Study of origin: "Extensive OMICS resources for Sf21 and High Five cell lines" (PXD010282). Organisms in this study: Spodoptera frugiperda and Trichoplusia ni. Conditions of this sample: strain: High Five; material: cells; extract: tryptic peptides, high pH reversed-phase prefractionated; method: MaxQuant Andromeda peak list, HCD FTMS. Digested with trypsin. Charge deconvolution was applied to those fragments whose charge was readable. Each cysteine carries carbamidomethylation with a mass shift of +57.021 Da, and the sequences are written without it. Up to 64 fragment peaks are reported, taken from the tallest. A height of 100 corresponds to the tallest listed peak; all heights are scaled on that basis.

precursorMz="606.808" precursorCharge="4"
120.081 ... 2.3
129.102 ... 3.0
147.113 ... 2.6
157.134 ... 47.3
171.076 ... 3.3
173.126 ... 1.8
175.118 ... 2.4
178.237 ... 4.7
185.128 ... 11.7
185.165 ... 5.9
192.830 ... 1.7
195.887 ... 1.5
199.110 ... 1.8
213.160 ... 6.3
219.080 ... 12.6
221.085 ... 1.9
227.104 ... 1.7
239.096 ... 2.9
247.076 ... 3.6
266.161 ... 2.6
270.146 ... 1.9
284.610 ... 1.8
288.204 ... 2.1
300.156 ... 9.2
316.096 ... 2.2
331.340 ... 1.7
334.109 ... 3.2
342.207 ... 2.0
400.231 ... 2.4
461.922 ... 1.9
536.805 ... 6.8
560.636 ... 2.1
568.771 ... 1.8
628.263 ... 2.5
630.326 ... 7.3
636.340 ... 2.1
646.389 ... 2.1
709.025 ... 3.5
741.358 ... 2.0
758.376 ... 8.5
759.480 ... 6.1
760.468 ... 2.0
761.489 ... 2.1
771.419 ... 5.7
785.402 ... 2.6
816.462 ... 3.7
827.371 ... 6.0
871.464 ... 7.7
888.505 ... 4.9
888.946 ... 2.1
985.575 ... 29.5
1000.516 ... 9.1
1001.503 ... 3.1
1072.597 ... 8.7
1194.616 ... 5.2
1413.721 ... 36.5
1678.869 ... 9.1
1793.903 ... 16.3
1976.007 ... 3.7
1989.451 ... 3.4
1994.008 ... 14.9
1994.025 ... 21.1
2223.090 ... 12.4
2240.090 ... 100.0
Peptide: AIDMSIDHKPEDSPELERITK
Confidence: 0.99
Mods: none; Molecular formula: C103H170N28O37S; Intensity explained: 74%; Backbone bonds with an ion: 14 of 20; Neutral mass: 2423.203 Da; Residues whose order the peaks leave open: A1-I2, P10-D12, E17-T20
Assignments:
120.081 ... 2.3 <unassigned>
129.102 ... 3.0 <y1-H2O>
147.113 ... 2.6 <y1>
157.134 ... 47.3 <a2>
171.076 ... 3.3 <unassigned>
173.126 ... 1.8 <unassigned>
175.118 ... 2.4 <unassigned>
178.237 ... 4.7 <unassigned>
185.128 ... 11.7 <b2>
185.165 ... 5.9 <unassigned>
192.830 ... 1.7 <unassigned>
195.887 ... 1.5 <unassigned>
199.110 ... 1.8 <int(PE-CO)>
213.160 ... 6.3 <unassigned>
219.080 ... 12.6 <int(MS)>
221.085 ... 1.9 <unassigned>
227.104 ... 1.7 <int(PE)>
239.096 ... 2.9 <unassigned>
247.076 ... 3.6 <int(DM)>
266.161 ... 2.6 <int(HK)>
270.146 ... 1.9 <unassigned>
284.610 ... 1.8 <unassigned>
288.204 ... 2.1 <unassigned>
300.156 ... 9.2 <b3>
316.096 ... 2.2 <int(DMS-H2O)>
331.340 ... 1.7 <unassigned>
334.109 ... 3.2 <int(DMS)>
342.207 ... 2.0 <unassigned>
400.231 ... 2.4 <unassigned>
461.922 ... 1.9 <unassigned>
536.805 ... 6.8 <y9++>
560.636 ... 2.1 <unassigned>
568.771 ... 1.8 <unassigned>
628.263 ... 2.5 <unassigned>
630.326 ... 7.3 <unassigned>
636.340 ... 2.1 <y16+++>
646.389 ... 2.1 <y5>
709.025 ... 3.5 <y18+++>
741.358 ... 2.0 <unassigned>
758.376 ... 8.5 <unassigned>
759.480 ... 6.1 <y6>
760.468 ... 2.0 <unassigned>
761.489 ... 2.1 <unassigned>
771.419 ... 5.7 <y13++>
785.402 ... 2.6 <unassigned>
816.462 ... 3.7 <unassigned>
827.371 ... 6.0 <unassigned>
871.464 ... 7.7 <unassigned>
888.505 ... 4.9 <y7>
888.946 ... 2.1 <y15-NH3++>
985.575 ... 29.5 <y8>
1000.516 ... 9.1 <unassigned>
1001.503 ... 3.1 <unassigned>
1072.597 ... 8.7 <y9>
1194.616 ... 5.2 <unassigned>
1413.721 ... 36.5 <y12>
1678.869 ... 9.1 <y14>
1793.903 ... 16.3 <y15>
1976.007 ... 3.7 <y17-H2O>
1989.451 ... 3.4 <unassigned>
1994.008 ... 14.9 <unassigned>
1994.025 ... 21.1 <y17>
2223.090 ... 12.4 <y19-NH3>
2240.090 ... 100.0 <y19>